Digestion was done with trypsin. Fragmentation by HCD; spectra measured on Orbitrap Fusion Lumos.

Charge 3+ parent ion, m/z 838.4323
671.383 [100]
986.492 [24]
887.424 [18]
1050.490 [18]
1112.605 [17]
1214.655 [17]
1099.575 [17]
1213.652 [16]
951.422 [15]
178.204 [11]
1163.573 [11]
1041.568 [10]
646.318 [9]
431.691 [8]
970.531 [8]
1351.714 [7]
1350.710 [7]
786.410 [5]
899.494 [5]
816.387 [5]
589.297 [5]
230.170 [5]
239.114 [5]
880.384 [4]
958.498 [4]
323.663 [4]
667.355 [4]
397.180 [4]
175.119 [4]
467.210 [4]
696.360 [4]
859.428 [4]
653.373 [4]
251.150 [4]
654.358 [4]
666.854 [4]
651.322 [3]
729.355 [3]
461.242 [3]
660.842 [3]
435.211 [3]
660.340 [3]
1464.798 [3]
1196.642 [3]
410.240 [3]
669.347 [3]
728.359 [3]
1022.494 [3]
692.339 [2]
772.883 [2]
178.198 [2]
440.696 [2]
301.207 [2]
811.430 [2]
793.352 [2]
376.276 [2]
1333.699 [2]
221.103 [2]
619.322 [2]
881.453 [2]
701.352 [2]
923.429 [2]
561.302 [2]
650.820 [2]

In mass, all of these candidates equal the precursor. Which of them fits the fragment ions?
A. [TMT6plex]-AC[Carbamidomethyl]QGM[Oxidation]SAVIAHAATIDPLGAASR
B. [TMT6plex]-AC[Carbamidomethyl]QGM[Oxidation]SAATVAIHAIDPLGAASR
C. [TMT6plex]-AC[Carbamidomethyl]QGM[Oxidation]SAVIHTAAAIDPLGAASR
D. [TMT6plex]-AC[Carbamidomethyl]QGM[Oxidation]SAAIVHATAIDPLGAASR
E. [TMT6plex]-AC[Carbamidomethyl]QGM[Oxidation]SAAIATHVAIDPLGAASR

Candidate C, [TMT6plex]-AC[Carbamidomethyl]QGM[Oxidation]SAVIHTAAAIDPLGAASR.

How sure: secure, 99%
Ions assigned: 175.12 (y1) | 671.38 (y7) | 786.41 (y8) | 899.49 (y9) | 970.53 (y10) | 1041.57 (y11) | 1112.61 (y12) | 1213.65 (y13) | 1350.71 (y14) | 301.21 (b1) | 461.24 (b2) | 589.30 (b3) | 646.32 (b4) | 793.35 (b5) | 880.38 (b6) | 951.42 (b7) | 1050.49 (b8) | 1163.57 (b9) | 650.82 (b10^2) | 653.37 (y7-H2O) | 654.36 (y7-NH3) | 666.85 (y14-H2O^2) | 729.36 (b5-CH4SO) | 816.39 (b6-CH4SO) | 887.42 (b7-CH4SO) | 986.49 (b8-CH4SO) | 1099.58 (b9-CH4SO) | 692.34 (b11-H2O^2) | 561.30 (a3) | 923.43 (a7) | 1022.49 (a8) | 221.10 (internal HT-H2O) | 239.11 (internal HT) | 251.15 (internal IH) | 410.24 (internal PLGAA) | 230.17 (cleaved tag) | 667.36 (y14-H2O^2 M+1) | 1214.66 (y13 M+1) | 1351.71 (y14 M+1)